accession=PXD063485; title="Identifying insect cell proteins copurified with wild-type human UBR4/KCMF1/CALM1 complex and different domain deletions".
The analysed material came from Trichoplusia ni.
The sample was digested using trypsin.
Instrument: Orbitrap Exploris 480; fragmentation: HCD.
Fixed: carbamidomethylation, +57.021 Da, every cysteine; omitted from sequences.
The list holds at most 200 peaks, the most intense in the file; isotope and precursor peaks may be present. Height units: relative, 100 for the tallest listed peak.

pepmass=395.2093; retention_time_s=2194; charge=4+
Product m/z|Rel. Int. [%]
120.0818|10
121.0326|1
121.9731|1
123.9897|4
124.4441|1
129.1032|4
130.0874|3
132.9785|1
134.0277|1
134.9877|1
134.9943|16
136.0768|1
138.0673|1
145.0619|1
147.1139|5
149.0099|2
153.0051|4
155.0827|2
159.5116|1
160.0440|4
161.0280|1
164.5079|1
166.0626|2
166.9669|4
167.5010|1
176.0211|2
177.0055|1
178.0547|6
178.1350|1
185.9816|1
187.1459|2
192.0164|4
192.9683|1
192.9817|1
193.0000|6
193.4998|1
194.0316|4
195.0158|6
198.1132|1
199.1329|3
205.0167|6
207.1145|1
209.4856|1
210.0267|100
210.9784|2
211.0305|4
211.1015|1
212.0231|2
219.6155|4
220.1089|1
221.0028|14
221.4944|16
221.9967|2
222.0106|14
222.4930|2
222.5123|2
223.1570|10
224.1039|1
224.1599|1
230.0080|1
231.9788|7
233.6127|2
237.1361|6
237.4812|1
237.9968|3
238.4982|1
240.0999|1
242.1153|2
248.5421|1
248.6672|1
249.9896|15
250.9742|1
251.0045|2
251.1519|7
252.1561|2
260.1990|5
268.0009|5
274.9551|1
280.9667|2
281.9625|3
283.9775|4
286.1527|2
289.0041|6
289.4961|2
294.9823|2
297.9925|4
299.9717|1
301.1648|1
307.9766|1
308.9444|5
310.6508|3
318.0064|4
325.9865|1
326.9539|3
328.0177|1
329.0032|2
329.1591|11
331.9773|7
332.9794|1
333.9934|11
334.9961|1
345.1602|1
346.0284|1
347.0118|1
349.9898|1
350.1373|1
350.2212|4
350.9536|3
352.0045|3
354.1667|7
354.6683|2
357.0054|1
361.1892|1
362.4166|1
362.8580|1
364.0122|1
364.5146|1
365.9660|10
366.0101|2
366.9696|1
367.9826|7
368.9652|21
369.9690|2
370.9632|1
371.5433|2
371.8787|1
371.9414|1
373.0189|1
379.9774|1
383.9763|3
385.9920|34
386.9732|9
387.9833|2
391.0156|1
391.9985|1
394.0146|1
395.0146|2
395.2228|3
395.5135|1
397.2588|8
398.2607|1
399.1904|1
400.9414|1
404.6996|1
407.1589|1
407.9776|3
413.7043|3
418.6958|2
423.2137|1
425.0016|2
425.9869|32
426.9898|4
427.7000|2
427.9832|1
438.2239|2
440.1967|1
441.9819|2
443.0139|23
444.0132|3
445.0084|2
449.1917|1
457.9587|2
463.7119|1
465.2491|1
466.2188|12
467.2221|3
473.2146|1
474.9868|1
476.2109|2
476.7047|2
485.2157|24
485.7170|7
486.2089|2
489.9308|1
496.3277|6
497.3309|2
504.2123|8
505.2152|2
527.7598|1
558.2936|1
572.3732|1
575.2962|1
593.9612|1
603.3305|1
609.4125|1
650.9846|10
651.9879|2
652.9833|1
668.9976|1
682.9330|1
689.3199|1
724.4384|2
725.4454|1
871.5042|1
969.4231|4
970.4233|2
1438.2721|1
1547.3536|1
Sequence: [Carbamyl]-ERHPGSFDIVHIK
Chance of being right: 0.75
Lower-ranked matches: none close
Measured neutral mass: 1576.808 Da
Peak annotations: 147.11 = y1 | 260.20 = y2 | 397.26 = y3 | 199.13 = y3 2+ | 496.33 = y4 | 248.67 = y4 2+ | 609.41 = y5 | 724.44 = y6 | 871.50 = y7 | 371.54 = y10 3+ | 329.16 = b2 | 466.22 = b3 | 233.61 = b3 2+ | 310.65 = b5 2+ | 354.17 = b6 2+ | 427.70 = b7 2+ | 969.42 = b8 | 485.22 = b8 2+ | 129.10 = y1-H2O | 130.09 = y1-NH3 | 449.19 = b3-NH3 | 689.32 = b6-H2O | 345.16 = b6-H2O 2+ | 418.70 = b7-H2O 2+ | 476.21 = b8-H2O 2+ | 476.70 = b8-NH3 2+ | 145.06 = a1 | 301.16 = a2 | 438.22 = a3 | 120.08 = imm F | 354.67 = b6 2+ isotope | 371.88 = y10 3+ isotope | 398.26 = y3 isotope | 467.22 = b3 isotope | 485.72 = b8 2+ isotope | 497.33 = y4 isotope | 725.45 = y6 isotope | 970.42 = b8 isotope